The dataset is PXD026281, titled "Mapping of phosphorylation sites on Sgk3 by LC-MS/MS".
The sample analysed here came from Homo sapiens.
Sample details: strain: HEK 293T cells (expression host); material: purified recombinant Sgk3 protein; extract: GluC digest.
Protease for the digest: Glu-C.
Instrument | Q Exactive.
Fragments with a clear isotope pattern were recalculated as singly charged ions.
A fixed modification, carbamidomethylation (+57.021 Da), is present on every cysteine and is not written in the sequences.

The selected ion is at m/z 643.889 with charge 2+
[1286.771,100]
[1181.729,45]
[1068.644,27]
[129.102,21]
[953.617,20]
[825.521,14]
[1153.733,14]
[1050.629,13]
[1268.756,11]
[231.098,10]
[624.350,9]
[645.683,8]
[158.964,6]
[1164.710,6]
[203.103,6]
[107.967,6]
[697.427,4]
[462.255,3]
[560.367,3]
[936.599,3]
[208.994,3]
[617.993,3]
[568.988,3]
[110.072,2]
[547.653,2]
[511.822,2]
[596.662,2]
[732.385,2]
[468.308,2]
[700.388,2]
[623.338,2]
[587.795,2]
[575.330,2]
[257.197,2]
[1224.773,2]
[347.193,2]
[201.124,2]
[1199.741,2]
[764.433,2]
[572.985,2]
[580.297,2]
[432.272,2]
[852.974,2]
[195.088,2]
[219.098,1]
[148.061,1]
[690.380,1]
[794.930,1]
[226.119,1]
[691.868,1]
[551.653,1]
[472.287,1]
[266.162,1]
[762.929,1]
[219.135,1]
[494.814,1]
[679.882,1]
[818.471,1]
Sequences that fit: {"FKRKHKKDIS": "confident"}
Modifications: none
Theoretical neutral mass: 1285.7619 Da
Share of listed intensity explained: 66%
Bond coverage: 7 of 9
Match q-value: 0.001
Observed mass: 1285.763 Da
Residues whose order the peaks leave open: F1-R3
Fragment assignments: 1286.771 prec; 1181.729 b9; 1068.644 b8; 953.617 b7; 825.521 b6; 1153.733 a9; 1050.629 b8-H2O; 1164.710 b9-NH3; 697.427 b5; 462.255 y4; 560.367 b4; 110.072 immonium H; 468.308 b7-H2O++; 201.124 y2-H2O; 432.272 b3; 219.135 y2